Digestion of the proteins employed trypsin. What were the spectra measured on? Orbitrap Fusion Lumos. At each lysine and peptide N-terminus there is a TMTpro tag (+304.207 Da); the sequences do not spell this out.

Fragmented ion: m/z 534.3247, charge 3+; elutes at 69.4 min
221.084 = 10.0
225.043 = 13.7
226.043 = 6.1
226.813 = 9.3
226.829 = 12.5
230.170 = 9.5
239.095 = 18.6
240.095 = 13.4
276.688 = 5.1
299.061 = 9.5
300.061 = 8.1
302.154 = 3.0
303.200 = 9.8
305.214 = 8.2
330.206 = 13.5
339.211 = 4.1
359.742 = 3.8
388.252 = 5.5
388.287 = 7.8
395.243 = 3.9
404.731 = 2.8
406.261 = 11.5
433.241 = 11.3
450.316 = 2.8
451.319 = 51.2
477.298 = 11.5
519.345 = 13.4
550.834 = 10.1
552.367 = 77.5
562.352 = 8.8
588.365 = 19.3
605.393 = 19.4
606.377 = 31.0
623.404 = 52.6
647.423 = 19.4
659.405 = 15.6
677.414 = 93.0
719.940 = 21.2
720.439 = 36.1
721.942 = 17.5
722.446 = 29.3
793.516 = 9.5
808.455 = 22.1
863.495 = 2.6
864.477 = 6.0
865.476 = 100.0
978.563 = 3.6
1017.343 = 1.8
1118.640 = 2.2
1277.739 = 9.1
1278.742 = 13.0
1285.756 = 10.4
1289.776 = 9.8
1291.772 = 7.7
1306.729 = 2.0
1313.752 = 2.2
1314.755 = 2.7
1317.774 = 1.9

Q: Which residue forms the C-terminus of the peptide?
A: Lysine, i.e. K.

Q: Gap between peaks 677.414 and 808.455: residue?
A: The step is 131.041; methionine (M) has residue mass 131.040 and matches it.

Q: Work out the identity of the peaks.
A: 451.319 y(1) | 552.367 y(2) | 276.688 y(2)^2+ | 623.404 y(3) | 793.516 y(5) | 406.261 b(1) | 519.345 b(2) | 606.377 b(3) | 677.414 b(4) | 808.455 b(5) | 865.476 b(6) | 978.563 b(7) | 605.393 y(3)-18 | 303.200 y(3)-18^2+ | 359.742 y(4)-18^2+ | 388.252 y(5)-18^2+ | 588.365 b(3)-18 | 659.405 b(4)-18 | 302.154 int MGL | 305.214 whole tag

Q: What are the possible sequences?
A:
#1 TLSAMGLATK: very high, 99%

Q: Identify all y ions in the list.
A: y1, y2, y3 and y5.

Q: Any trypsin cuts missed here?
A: There are none.